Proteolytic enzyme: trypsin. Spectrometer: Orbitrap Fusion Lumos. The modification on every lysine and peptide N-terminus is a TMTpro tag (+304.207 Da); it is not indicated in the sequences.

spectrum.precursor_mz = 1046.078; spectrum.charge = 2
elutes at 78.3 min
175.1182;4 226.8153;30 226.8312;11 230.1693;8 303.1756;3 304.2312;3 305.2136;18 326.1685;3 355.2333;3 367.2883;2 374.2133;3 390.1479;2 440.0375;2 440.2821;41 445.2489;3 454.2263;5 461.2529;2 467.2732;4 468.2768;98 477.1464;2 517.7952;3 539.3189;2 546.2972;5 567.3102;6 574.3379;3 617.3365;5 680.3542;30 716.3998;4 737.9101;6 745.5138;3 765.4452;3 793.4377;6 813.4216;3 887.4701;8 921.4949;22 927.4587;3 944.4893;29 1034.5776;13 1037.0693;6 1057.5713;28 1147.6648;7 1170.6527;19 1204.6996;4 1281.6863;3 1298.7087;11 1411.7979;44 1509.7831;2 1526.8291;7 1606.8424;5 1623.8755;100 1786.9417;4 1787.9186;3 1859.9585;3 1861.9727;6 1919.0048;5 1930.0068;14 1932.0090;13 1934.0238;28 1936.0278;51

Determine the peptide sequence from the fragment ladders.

Precursor at m/z 1046.078 and 2+, hence neutral mass 2090.141 Da.

Here is the y series, read from the C-terminus and starting from water plus a proton (19.018):
y1 175.1182: +156.1004 = R
y(n) 303.1756: +128.0574 = possibly Q, or A + G (order not shown)
y(n) 374.2133: +71.0377 = A
y(n) 445.2489: +71.0356 = A
y(n) 546.2972: +101.0483 = T
y(n) 617.3365: +71.0393 = A
y(n) 716.3998: +99.0633 = V
y(n) 887.4701: +171.0703 = possibly G + N (order not shown)
y(n) 944.4893: +57.0192 = G
y(n) 1057.5713: +113.0820 = L/I
y(n) 1170.6527: +113.0814 = L/I
y(n) 1298.7087: +128.0560 = Q
y(n) 1411.7979: +113.0892 = L/I
y(n) 1526.8291: +115.0312 = D
y(n) 1623.8755: +97.0464 = P
From the final y ion to the full peptide (MH+): 467.27 = Y with the terminal +304.21

b series (read from the N-terminus; start 1.007, a proton):
b1 468.2768: +467.2695 = Y with the terminal +304.21
b3 680.3542: +212.0774 = possibly D + P (order not shown)
b4 793.4377: +113.0835 = L/I
b5 921.4949: +128.0572 = Q
b6 1034.5776: +113.0827 = L/I
b7 1147.6648: +113.0872 = L/I
b8 1204.6996: +57.0348 = G

Combined: YPDLQLLG[171.0703]VATAA[128.0574]R. These steps give only the mass of each gap. L = Leu or Ile.

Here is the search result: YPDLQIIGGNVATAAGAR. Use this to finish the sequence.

Gap 171.0703 -> GN (171.064)
Gap 128.0574 -> GA (128.059)
Peptide mass: 2090.144 Da (calculated).

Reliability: confident
Peaks accounted for: y1 175.1182; y3 303.1756; intact tag 305.2136; int PDL 326.1685; int LQI 355.2333; y4 374.2133; a1 440.2821; y5 445.2489; int PDLQ 454.2263; b1 468.2768; y6 546.2972; int PDLQI 567.3102; y7 617.3365; b3 680.3542; y8 716.3998; a4 765.4452; b4 793.4377; y9-NH3 813.4216; y10 887.4701; b5 921.4949; y11-NH3 927.4587; y11 944.4893; b6 1034.5776; p-H2O(2+) 1037.0693; y12 1057.5713; b7 1147.6648; y13 1170.6527; b8 1204.6996; y14-NH3 1281.6863; y14 1298.7087; y15 1411.7979; y16-NH3 1509.7831; y16 1526.8291; y17-NH3 1606.8424; y17 1623.8755